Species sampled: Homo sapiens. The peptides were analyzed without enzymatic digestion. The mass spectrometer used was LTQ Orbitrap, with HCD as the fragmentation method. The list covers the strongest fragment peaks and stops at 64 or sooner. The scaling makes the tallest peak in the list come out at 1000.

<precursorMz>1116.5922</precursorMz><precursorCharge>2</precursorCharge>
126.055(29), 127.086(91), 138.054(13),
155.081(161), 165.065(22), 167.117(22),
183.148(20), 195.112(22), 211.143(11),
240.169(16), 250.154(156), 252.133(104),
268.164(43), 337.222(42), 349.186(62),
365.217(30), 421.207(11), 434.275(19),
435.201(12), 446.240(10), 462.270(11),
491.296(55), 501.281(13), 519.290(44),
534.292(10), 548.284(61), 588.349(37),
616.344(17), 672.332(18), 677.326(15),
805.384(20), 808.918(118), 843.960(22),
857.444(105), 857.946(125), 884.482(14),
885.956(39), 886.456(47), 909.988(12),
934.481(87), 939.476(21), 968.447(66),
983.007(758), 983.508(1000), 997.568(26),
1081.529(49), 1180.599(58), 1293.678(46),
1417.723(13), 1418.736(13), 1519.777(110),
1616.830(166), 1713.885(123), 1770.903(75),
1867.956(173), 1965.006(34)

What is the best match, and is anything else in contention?
#1 GPLPPGPPPEIVIYQELRME | 99%

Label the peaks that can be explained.
127.09 -> a2, 155.08 -> b2, 167.12 -> internal PP-CO, 183.15 -> internal PL-CO, 195.11 -> internal PP, 211.14 -> internal PL, 240.17 -> a3, 250.15 -> b3-H2O, 252.13 -> internal PPG, 268.16 -> b3, 337.22 -> a4, 349.19 -> internal PPGP, 365.22 -> b4, 421.21 -> internal PPPE, 434.28 -> a5, 435.20 -> y3, 446.24 -> internal PPGPP, 462.27 -> b5, 491.30 -> a6, 501.28 -> b6-H2O, 519.29 -> b6, 534.29 -> internal PPPEI, 548.28 -> y4, 588.35 -> a7, 616.34 -> b7, 677.33 -> y5, 805.38 -> y6, 808.92 -> y13 2+, 857.44 -> y14 2+, 857.95 -> y14 2+ isotope, 885.96 -> y15 2+, 886.46 -> y15 2+ isotope, 934.48 -> y16 2+, 968.45 -> y7, 983.01 -> y17 2+, 983.51 -> y17 2+ isotope, 1081.53 -> y8, 1180.60 -> y9, 1293.68 -> y10, 1519.78 -> y12, 1616.83 -> y13, 1713.89 -> y14, 1770.90 -> y15, 1867.96 -> y16, 1965.01 -> y17

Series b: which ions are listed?
b2, b3, b4, b5, b6 and b7.

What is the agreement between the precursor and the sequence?
With a calculated m/z of 1116.5903, the error comes to +1.7 ppm.

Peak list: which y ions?
y3, y4, y5, y6, y7, y8, y9, y10, y12, y13, y14, y15, y16 and y17.